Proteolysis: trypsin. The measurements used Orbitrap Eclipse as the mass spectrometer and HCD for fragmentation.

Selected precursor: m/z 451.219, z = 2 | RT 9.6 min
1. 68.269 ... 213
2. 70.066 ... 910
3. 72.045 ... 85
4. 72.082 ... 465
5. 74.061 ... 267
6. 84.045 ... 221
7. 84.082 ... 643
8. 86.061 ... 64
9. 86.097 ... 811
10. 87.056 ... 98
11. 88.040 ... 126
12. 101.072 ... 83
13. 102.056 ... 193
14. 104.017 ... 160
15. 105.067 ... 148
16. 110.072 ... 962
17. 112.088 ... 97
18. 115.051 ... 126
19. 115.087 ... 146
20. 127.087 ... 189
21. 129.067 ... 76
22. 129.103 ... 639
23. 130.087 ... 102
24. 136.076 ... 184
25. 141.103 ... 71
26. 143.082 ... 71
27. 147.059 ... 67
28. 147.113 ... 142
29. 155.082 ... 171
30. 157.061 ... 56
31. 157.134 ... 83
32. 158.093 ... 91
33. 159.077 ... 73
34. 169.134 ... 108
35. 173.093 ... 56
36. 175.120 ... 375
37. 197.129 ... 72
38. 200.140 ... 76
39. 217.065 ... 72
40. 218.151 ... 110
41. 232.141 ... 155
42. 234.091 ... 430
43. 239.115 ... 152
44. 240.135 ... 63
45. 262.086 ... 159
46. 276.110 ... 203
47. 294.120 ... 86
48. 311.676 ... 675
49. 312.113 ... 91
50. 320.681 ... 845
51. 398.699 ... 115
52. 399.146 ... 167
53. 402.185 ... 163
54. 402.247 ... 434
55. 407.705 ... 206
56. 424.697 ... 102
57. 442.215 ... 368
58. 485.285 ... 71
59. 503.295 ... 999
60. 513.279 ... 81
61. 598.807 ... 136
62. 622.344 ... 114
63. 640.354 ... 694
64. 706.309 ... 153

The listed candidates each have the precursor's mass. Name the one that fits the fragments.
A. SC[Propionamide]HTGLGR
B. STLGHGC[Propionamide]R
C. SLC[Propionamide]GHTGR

Select A (SC[Propionamide]HTGLGR). Matched b and y ions by option: 9 for A, 2 for B and 3 for C.

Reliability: fairly confident
Annotated peaks:
* 74.06 = imm(T)
* 86.10 = imm(L/I)
* 110.07 = imm(H)
* 112.09 = imm(R-NH3)
* 158.09 = y(1)-NH3
* 159.08 = int(TG)
* 175.12 = y(1)
* 232.14 = y(2)
* 234.09 = a(2)
* 239.12 = int(HT)
* 262.09 = b(2)
* 311.68 = y(6)-H2O(2+)
* 312.11 = int(C[Propionamide]H)
* 320.68 = y(6)(2+)
* 398.70 = y(7)-H2O(2+)
* 399.15 = b(3)
* 402.25 = y(4)
* 407.71 = y(7)(2+)
* 442.22 = precursor-H2O(2+)
* 485.29 = y(5)-H2O
* 503.30 = y(5)
* 622.34 = y(6)-H2O
* 640.35 = y(6)